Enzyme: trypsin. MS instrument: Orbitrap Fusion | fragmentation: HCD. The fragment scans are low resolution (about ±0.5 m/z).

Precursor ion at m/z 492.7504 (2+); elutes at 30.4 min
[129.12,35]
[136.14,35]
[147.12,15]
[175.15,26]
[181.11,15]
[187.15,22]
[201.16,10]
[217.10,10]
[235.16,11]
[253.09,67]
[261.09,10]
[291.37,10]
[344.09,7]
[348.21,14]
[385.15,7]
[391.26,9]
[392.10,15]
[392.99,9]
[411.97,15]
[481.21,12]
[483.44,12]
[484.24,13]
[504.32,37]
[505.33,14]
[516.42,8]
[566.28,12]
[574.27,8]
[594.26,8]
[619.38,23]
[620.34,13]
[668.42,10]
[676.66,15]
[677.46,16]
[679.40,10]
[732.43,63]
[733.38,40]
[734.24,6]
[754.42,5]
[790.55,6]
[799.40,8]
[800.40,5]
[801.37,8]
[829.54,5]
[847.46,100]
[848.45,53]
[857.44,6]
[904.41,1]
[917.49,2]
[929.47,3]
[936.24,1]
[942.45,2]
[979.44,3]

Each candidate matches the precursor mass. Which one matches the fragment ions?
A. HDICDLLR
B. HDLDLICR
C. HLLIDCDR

Chosen: B (HDLDLICR). Looking at matched b and y ions, we get 7 for A, 9 for B and 5 for C.

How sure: 99%
Annotation: 847.46 = y7 | 253.09 = b2 | 732.43 = y6 | 848.45 = y7 M+1 | 504.32 = y4 | 175.15 = y1 | 619.38 = y5 | 348.21 = b3-H2O | 505.33 = y4 M+1 | 481.21 = b4 | 566.28 = a5 | 235.16 = b2-H2O | 261.09 = y2-NH3 | 679.40 = a6 | 391.26 = y3 | 594.26 = b5 | 829.54 = y7-H2O